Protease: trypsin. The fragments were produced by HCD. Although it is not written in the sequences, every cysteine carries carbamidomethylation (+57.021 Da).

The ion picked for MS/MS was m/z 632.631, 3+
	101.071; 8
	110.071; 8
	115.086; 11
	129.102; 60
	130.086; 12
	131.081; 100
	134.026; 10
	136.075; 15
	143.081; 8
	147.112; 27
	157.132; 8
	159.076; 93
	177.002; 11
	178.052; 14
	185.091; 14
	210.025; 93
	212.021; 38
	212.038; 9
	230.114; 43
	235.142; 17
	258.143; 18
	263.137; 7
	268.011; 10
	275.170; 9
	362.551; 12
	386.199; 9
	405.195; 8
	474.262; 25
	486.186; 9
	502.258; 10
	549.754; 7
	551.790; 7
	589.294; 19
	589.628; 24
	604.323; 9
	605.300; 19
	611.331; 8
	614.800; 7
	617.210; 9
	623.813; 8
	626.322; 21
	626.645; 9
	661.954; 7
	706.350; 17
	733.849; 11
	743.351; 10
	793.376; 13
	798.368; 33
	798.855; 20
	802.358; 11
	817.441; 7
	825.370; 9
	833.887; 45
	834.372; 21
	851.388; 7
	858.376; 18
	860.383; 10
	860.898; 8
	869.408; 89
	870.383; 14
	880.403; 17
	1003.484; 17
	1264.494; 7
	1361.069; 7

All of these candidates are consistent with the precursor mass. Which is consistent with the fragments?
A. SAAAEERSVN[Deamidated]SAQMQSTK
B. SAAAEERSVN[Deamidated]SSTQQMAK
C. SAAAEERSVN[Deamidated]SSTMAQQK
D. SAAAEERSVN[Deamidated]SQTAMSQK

C, that is, SAAAEERSVN[Deamidated]SSTMAQQK. Matched fragment ions of the b and y series: 10 for A, 12 for B, 14 for C and 11 for D.

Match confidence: strong
Explained peaks: y(1) at 147.112, y(2) at 275.170, y(4) at 474.262, y(5) at 605.300, y(6) at 706.350, y(7) at 793.376, y(8) at 880.403, y(13)++ at 733.849, y(14)++ at 798.368, y(15)++ at 833.887, y(16)++ at 869.408, b(2) at 159.076, b(3) at 230.114, b(8) at 802.358, y(1)-H2O at 129.102, y(1)-NH3 at 130.086, y(2)-NH3 at 258.143, y(3)-NH3 at 386.199, y(15)-NH3++ at 825.370, y(16)-NH3++ at 860.898, a(2) at 131.081, internal AA-CO at 115.086, internal AA at 143.081, immonium Q at 101.071